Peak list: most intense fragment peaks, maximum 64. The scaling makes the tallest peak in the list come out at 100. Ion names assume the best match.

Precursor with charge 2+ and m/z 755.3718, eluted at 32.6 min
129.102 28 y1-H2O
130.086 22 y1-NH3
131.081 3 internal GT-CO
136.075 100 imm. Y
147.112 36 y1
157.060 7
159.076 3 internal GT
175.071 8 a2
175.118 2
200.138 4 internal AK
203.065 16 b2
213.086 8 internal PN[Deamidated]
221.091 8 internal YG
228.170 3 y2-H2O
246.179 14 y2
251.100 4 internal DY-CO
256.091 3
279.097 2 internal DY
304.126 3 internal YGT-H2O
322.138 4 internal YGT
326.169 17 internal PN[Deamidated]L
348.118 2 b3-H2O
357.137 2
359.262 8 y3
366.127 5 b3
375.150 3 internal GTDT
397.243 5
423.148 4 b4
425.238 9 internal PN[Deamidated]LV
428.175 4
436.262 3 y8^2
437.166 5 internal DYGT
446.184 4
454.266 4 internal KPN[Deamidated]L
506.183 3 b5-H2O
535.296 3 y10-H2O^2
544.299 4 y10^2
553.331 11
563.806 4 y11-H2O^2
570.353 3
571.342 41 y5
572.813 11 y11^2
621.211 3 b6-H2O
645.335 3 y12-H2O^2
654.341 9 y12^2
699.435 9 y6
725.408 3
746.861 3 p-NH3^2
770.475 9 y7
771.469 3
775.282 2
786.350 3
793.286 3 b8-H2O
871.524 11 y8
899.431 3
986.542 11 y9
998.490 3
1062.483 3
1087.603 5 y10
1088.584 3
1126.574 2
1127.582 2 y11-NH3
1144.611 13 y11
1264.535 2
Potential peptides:
1. SDYGTDTAKPN[Deamidated]LVK, probability 98%
Mass error: -4.5 ppm
Neutral mass: 1508.729 Da
Order not shown by the fragments: S1-D2, P10-N11

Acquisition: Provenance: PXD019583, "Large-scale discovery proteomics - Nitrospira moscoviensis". The sample originates from Nitrospira moscoviensis. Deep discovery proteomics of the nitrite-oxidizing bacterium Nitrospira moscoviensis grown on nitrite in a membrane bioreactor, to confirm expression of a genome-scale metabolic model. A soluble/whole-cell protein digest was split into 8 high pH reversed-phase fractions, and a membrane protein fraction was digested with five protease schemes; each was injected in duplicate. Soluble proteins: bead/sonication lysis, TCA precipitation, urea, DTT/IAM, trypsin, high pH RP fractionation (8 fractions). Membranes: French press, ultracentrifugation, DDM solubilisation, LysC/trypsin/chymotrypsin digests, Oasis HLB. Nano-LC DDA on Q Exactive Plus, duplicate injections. The sample: run type: fraction series; strain: M-1; genome: NZ_CP011801.1; material: cells; medium: NOB mineral salts medium with nitrite; setting: membrane bioreactor, steady state; extract: soluble protein fraction, high pH reversed-phase fractionated; fraction: high pH fraction 2. For digestion, trypsin was used.